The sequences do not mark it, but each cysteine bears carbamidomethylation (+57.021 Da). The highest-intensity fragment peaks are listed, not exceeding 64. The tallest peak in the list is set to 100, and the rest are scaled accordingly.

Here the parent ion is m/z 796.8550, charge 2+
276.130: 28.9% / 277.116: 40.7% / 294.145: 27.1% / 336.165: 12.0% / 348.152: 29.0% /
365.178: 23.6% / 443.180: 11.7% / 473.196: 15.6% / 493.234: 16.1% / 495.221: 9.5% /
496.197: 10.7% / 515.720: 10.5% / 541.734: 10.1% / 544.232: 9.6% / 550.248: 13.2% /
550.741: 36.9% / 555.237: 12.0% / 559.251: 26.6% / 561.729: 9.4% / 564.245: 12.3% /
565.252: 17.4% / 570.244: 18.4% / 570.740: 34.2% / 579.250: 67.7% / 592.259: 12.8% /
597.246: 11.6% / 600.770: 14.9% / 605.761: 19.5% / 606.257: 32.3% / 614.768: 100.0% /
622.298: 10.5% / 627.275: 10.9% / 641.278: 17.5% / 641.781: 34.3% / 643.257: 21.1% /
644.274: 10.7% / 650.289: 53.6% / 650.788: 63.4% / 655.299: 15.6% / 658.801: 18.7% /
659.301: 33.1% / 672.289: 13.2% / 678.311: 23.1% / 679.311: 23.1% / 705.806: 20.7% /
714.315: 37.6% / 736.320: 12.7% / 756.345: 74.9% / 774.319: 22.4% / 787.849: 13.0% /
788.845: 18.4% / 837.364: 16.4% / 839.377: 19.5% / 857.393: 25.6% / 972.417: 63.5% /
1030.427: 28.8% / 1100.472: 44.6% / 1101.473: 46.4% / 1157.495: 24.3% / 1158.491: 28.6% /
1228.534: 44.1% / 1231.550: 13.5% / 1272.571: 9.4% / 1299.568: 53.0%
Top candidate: TPHCFLTDQGAAQF, 99%
PTMs: only the fixed ones
Calculated monoisotopic mass: 1591.7089 Da
Error: -8.5 ppm
Bond coverage: 11 of 13
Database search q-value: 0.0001
Cleavage: one end was not made by the enzyme
Ions assigned:
b11^2	614.768
b6	756.345
b10^2	579.250
b8	972.417
b12^2+i	650.788
b12^2	650.289
b12	1299.568
b9+i	1101.473
b9	1100.472
b11	1228.534
y2-NH3	277.116
b13^2	714.315
b9^2	550.741
b12-NH3^2	641.781
b10-NH3^2	570.740
b11-NH3^2	606.257
y3-NH3	348.152
y2-H2O	276.130
b10+i	1158.491
y2	294.145
b7	857.393
b10	1157.495
y3	365.178
b5	643.257
b13-NH3^2	705.806
b11-H2O^2	605.761
b7-H2O	839.377
b10-H2O^2	570.244
b12-H2O^2	641.278
y8	837.364
y5	493.234
internal-PHCFL	655.299
precursor-H2O^2	787.849
y7	736.320
b3	336.165
b4	496.197
b9-H2O^2	541.734

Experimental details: Sample conditions: organism: Macaca fascicularis; material: sperm. Cleaved with trypsin. Instrument = timsTOF Pro.